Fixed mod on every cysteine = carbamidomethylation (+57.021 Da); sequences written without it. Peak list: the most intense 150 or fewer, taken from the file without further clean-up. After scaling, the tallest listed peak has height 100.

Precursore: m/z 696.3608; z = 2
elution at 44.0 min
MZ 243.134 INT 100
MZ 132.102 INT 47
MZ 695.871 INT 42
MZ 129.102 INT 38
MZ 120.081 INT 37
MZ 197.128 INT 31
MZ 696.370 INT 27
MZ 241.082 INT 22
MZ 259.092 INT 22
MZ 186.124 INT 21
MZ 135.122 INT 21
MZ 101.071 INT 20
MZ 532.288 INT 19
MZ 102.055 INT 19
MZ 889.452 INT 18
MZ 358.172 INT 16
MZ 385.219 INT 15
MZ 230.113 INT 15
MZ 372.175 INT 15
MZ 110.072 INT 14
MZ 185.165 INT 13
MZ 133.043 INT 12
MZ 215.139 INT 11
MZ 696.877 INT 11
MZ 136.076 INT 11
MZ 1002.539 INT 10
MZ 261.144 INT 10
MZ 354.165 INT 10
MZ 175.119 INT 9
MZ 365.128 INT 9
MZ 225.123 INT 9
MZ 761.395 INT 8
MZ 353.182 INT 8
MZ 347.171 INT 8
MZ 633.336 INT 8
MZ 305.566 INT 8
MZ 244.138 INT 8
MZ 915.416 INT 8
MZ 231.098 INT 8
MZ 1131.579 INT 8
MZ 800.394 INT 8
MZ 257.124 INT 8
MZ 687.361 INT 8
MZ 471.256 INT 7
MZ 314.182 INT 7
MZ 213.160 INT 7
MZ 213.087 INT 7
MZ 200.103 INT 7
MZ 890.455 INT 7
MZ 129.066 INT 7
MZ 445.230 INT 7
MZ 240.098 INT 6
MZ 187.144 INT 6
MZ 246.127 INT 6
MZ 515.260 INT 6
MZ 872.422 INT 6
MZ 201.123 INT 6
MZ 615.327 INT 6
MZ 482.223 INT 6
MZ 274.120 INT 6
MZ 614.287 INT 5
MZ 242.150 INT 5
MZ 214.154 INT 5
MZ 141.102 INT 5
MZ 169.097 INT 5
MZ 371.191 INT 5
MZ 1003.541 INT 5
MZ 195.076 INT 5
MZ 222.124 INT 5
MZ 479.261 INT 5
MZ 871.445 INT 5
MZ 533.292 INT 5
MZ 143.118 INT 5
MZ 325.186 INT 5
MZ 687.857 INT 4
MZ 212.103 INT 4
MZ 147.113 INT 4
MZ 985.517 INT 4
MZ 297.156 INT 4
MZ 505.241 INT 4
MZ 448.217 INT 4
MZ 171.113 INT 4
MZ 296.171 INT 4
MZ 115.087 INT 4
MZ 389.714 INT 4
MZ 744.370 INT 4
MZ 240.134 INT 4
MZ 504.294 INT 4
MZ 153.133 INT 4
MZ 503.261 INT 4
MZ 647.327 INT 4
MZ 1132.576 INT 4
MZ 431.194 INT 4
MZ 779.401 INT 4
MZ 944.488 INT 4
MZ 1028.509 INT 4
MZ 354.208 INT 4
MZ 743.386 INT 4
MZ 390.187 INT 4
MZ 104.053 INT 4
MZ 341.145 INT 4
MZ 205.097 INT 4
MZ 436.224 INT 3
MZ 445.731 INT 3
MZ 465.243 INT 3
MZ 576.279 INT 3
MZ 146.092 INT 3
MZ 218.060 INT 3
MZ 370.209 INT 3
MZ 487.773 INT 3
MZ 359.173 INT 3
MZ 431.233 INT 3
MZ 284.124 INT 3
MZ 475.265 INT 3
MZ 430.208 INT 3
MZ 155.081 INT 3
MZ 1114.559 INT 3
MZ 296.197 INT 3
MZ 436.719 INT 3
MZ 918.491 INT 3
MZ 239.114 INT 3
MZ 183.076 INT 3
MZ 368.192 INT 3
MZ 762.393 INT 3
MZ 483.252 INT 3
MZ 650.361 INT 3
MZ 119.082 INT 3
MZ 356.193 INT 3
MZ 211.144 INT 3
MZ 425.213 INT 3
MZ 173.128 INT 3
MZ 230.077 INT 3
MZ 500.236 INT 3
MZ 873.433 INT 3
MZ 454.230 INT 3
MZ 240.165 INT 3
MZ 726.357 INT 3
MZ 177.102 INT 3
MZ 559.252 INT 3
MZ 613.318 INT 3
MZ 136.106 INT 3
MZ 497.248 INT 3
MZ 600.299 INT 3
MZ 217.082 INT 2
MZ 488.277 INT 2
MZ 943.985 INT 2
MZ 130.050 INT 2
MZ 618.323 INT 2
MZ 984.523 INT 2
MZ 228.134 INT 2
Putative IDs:
* GKQAFTQQIEEL | 99%
Modified residues: none
Formula: C61H98N16O21
Monoisotopic mass: 1390.7092 Da
Backbone bonds with an ion: 10 of 11
Fragment assignments: 243.13 (y2-H2O) | 132.10 (y1) | 120.08 (F immonium) | 241.08 (int EE-H2O) | 259.09 (int EE) | 186.12 (b2) | 101.07 (Q immonium) | 532.29 (b5) | 102.06 (E immonium) | 889.45 (b8) | 358.17 (int TQQ) | 385.22 (b4) | 230.11 (int TQ) | 372.18 (y3-H2O) | 1002.54 (b9) | 261.14 (y2) | 761.40 (b7) | 353.18 (int QIE-H2O) | 347.17 (int QAF) | 633.34 (b6) | 244.14 (y2-H2O+i) | 231.10 (int EE-CO) | 1131.58 (b10) | 257.12 (int QQ) | 687.36 (precursor-H2O(2+)) | 471.26 (int TQQI) | 314.18 (b3) | 200.10 (int QA) | 890.46 (b8+i) | 445.23 (b8(2+)) | 515.26 (b5-NH3) | 872.42 (b8-NH3) | 615.33 (b6-H2O) | 242.15 (int QI) | 214.15 (int QI-CO) | 169.10 (b2-NH3) | 371.19 (int QIE) | 1003.54 (b9+i) | 871.45 (b8-H2O) | 533.29 (b5+i) | 687.86 (precursor-H2O(2+)+i) | 212.10 (int TQ-H2O) | 985.52 (b9-NH3) | 297.16 (b3-NH3) | 505.24 (int FTQQ) | 448.22 (int QAFT) | 296.17 (b3-H2O) | 744.37 (b7-NH3) | 504.29 (a5) | 1132.58 (b10+i) | 743.39 (b7-H2O) | 390.19 (y3) | 436.22 (b8-H2O(2+)) | 445.73 (b8(2+)+i) | 370.21 (int QQI) | 359.17 (int TQQ+i) | 475.27 (int KQAF) | 1114.56 (b10-NH3) | 436.72 (b8-NH3(2+)) | 368.19 (b4-NH3) | 762.39 (b7+i) | 500.24 (int QIEE) | 873.43 (b8-NH3+i) | 613.32 (y5-H2O) | 984.52 (b9-H2O)

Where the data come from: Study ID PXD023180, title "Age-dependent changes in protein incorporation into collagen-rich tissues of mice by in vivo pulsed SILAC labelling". The sample originates from Mus musculus. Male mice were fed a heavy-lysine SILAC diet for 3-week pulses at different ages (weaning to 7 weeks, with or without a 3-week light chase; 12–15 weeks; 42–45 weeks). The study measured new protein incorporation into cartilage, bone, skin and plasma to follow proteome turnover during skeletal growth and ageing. Recorded for this sample: treatment: pulsed SILAC heavy lysine diet. Cleavage enzyme: trypsin. Precursors were fragmented using HCD.